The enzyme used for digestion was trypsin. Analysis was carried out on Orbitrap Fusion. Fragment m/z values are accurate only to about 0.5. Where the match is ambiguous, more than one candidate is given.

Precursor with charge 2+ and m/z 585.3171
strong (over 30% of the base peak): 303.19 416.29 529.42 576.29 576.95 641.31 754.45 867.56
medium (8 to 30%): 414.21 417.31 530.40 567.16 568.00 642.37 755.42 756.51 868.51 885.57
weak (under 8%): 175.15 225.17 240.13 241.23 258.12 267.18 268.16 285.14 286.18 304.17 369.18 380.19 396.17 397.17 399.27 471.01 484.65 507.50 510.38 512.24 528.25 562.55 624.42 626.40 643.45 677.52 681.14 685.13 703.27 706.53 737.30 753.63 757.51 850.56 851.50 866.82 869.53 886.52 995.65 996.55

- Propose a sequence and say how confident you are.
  {"(fo)-QQENLLIQR": "very likely, 90%"}

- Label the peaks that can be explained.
  175.15 is y1; 267.18 is b2-H2O; 285.14 is b2; 303.19 is y2; 396.17 is b3-H2O; 399.27 is y3-NH3; 414.21 is b3; 416.29 is y3; 417.31 is y3 M+1; 507.50 is y8++; 528.25 is b4; 529.42 is y4; 530.40 is y4 M+1; 576.29 is parent-H2O++; 641.31 is b5; 737.30 is b6-NH3; 754.45 is b6; 755.42 is b6 M+1; 756.51 is y6; 757.51 is y6 M+1; 850.56 is b7-NH3; 851.50 is b7-NH3 M+1; 867.56 is b7; 885.57 is y7; 886.52 is y7 M+1

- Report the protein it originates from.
  SWI/SNF complex subunit SWI3 (SWI3, P32591), residues 718 to 726.

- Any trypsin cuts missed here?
  No site was missed.

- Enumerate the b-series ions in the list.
  b2, b3, b4, b5, b6 and b7.